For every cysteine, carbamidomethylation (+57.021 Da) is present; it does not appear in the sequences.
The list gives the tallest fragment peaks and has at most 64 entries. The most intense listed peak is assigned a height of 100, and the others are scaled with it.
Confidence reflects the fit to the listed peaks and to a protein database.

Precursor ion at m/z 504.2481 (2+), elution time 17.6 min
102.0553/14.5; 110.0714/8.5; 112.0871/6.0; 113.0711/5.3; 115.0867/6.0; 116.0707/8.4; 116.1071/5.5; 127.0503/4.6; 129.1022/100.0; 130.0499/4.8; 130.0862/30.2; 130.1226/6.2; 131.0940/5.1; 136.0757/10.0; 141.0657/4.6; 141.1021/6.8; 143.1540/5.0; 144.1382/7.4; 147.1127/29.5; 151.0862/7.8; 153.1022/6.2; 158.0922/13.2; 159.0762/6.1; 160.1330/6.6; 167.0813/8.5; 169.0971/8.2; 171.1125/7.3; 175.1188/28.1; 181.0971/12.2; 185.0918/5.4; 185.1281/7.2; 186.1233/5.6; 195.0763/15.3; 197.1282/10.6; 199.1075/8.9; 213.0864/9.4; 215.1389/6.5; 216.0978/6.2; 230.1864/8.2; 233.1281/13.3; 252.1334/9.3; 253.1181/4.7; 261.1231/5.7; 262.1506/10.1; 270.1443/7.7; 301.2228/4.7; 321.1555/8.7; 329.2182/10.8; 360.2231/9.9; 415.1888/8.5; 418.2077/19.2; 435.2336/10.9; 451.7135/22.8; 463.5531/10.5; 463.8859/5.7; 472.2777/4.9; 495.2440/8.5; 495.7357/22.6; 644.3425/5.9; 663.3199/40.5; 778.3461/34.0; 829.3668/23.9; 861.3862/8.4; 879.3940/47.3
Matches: {"KTDGGNPYR": "almost certain, 99%"}
Modified residues: none; Chemical formula: C42H66N14O15; Matched intensity: 32%; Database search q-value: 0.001; Order not fixed by the main ion series: G4-N6, P7-Y8
Ion assignments:
imm. R-NH3: 112.0871
imm. Y: 136.0757
y1-NH3: 158.0922
y1: 175.1188
y2-NH3: 321.1555
y3-NH3: 418.2077
y3: 435.2336
precursor-H2O++: 495.2440
precursor-NH3++: 495.7357
y6: 663.3199
y7: 778.3461
y8-H2O: 861.3862
y8: 879.3940

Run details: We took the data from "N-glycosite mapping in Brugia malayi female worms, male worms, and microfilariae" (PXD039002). In terms of species, the sample is from Brugia malayi. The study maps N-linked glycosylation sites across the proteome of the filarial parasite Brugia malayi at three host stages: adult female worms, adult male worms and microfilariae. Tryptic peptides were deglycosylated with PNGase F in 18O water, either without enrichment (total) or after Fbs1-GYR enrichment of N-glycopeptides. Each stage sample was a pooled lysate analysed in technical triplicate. Sample conditions: material: microfilariae; time: microfilariae; treatment: PNGase F deglycosylation in 18O water; extract: total tryptic peptides (no enrichment). The digestion used trypsin. Instrument: Q Exactive (fragmentation by HCD).